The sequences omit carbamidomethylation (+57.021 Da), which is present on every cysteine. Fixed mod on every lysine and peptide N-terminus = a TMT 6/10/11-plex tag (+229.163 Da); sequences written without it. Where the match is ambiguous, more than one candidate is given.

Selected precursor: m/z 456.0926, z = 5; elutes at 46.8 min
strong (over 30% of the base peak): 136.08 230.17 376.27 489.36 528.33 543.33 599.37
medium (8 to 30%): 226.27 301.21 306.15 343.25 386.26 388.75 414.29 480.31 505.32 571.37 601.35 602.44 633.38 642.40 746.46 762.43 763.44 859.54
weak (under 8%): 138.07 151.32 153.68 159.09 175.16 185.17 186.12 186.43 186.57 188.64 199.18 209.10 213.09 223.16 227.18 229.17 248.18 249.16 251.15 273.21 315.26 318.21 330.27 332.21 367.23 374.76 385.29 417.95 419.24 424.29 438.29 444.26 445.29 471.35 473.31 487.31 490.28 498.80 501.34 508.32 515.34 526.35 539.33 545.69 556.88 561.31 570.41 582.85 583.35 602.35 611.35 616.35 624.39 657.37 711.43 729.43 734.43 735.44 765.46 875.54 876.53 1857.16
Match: ALEVIKPAHILQEK
Confidence: very strong, 99%
Modified residues: only the fixed ones | Elemental formula: C97[13C]12H185N22[15N]3O26 | Monoisotopic mass: 2275.4236 Da | Error: +1.3 ppm | Share of listed intensity explained: 37% | Backbone bonds with an ion: 11 of 13 | From protein: Eukaryotic translation initiation factor 3 subunit A (EIF3A, Q14152) | Protein positions: 533-546 | Neutral mass: 2275.427 Da | Stretches of unproven order: I5-K6, P7-A8
Peaks accounted for:
- 188.64: y1++
- 230.17: intact tag
- 273.21: a1+
- 301.21: b1+
- 306.15: int(PAH)
- 376.27: y1+
- 414.29: b2+
- 419.24: int(PAHI)
- 487.31: y2-H2O+
- 498.80: y6++
- 505.32: y2+
- 515.34: a3+
- 526.35: int(KPA)
- 543.33: b3+
- 582.85: y8++
- 616.35: y3-NH3+
- 624.39: b4-H2O+
- 633.38: y3+
- 642.40: b4+
- 729.43: y4-NH3+
- 746.46: y4+
- 859.54: y5+

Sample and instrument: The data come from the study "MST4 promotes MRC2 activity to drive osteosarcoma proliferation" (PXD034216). Species: Homo sapiens. Sample details: strain: SaOS-2; material: osteosarcoma cells; tmt mix: MST4 overexpression and empty vector control, three replicates each. The enzyme used for digestion was trypsin. Instrument used: Orbitrap Fusion. Fragmentation used: HCD.